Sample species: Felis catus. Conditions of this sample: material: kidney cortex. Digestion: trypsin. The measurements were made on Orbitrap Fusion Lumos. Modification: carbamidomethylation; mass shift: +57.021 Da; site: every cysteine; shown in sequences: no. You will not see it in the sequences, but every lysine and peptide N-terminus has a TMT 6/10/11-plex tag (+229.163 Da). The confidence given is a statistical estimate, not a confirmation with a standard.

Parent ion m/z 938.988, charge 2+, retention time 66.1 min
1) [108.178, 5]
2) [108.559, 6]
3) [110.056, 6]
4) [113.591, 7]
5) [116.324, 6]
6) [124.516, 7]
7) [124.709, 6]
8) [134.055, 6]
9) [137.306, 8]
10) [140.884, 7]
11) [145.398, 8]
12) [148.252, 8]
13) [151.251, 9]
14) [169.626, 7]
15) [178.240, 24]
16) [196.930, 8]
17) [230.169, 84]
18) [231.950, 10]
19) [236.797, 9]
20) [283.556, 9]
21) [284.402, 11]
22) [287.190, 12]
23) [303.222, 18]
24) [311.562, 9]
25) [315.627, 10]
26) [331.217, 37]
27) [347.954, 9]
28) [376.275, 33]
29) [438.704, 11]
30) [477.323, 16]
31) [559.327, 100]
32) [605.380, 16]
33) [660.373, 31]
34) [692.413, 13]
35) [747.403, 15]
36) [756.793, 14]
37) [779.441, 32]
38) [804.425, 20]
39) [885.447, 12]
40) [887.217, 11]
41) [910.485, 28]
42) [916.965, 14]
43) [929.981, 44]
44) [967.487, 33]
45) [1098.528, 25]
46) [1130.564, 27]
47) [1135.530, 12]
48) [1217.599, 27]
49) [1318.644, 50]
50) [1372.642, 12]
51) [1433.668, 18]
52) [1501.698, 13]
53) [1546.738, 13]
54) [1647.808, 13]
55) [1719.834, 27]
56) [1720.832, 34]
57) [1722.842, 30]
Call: TLDTSGYMSSQTK (almost certain, 99%)
Formula: C74[13C]8H135N17[15N]2O28S; Intensity explained: 64%; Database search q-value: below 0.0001; Measured neutral mass: 1875.961 Da
Ion assignments:
230.169 → cleaved tag
303.222 → a(1)
331.217 → b(1)
376.275 → y(1)
477.323 → y(2)
559.327 → b(3)
605.380 → y(3)
660.373 → b(4)
692.413 → y(4)
747.403 → b(5)
779.441 → y(5)
804.425 → b(6)
910.485 → y(6)
929.981 → precursor-H2O++
967.487 → b(7)
1098.528 → b(8)
1130.564 → y(8)
1217.599 → y(9)
1318.644 → y(10)
1433.668 → y(11)
1501.698 → b(12)
1546.738 → y(12)